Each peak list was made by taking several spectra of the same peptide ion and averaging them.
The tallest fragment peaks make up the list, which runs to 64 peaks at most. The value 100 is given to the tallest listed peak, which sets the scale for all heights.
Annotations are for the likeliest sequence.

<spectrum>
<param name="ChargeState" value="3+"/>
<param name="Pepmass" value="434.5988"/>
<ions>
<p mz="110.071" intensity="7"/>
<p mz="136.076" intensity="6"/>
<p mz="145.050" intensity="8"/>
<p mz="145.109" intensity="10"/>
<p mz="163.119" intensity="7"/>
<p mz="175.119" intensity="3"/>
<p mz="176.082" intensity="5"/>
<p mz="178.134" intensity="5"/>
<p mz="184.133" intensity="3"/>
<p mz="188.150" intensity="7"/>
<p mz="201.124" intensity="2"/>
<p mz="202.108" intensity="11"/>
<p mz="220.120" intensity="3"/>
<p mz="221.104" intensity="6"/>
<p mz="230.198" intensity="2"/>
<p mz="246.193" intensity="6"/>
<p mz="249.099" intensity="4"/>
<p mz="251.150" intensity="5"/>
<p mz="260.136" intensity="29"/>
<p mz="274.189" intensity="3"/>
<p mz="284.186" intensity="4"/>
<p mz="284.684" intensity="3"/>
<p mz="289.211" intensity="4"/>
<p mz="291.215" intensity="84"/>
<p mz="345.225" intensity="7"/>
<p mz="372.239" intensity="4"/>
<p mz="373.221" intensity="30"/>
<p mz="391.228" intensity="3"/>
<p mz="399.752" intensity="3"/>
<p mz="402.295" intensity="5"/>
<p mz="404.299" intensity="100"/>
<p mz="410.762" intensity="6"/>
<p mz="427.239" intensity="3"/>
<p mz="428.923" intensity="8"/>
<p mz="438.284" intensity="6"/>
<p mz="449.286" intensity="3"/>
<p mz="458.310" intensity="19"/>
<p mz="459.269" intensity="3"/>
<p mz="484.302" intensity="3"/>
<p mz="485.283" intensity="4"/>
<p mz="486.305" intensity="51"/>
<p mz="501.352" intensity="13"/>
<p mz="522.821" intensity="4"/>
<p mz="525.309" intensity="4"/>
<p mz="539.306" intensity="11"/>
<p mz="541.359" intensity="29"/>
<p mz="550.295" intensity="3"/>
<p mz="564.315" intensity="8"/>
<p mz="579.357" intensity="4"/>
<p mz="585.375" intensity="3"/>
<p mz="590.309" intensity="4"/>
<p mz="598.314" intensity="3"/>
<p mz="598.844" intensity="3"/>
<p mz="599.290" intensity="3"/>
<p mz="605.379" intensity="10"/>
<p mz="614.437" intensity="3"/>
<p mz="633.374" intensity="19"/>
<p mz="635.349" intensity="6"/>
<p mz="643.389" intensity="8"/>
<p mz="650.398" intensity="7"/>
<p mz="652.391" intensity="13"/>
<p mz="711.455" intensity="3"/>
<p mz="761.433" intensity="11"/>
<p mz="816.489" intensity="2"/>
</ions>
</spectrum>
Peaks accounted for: 110.071 (imm(H)) | 145.109 (cleaved tag) | 251.150 (internal-HL) | 260.136 (b1) | 274.189 (y1-NH3) | 291.215 (y1) | 345.225 (a2) | 373.221 (b2) | 404.299 (y2) | 428.923 (precursor-NH3+++) | 458.310 (a3) | 486.305 (b3) | 541.359 (y3) | 605.379 (a4) | 633.374 (b4) | 652.391 (y4-NH3) | 761.433 (b5) | 816.489 (y5)
Sequences that fit:
1. [iTRAQ4plex]-DILFQHLK[iTRAQ4plex] 99%
Modified residues: an iTRAQ 4-plex tag on the N-terminus and an iTRAQ 4-plex tag on K8
Monoisotopic mass: 1300.7747 Da
Bonds covered: 7 of 7

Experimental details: The origin of the sample is Plasmodium falciparum. Fragmentation mode: HCD.